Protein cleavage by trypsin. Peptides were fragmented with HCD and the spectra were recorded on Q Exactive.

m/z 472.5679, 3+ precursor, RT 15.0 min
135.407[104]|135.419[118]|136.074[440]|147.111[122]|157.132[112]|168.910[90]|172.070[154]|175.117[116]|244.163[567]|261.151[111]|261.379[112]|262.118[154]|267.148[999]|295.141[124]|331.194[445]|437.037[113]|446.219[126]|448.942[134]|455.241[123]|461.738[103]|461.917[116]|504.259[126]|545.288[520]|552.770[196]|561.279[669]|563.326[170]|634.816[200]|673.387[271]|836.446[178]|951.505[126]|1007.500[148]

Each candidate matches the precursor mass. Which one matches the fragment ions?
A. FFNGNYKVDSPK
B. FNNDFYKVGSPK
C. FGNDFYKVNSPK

Candidate A.

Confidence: very strong, 99%
Ion assignments: [(136.07, "Imm-Y"), (147.11, "y_1"), (172.07, "int NG"), (244.16, "y_2"), (262.12, "int FN"), (267.15, "a_2"), (295.14, "b_2"), (331.19, "y_3"), (446.22, "y_4"), (504.26, "y_9^2"), (545.29, "y_5"), (552.77, "y_10-17^2"), (561.28, "y_10^2"), (634.82, "y_11^2"), (673.39, "y_6"), (836.45, "y_7"), (1007.50, "y_9")]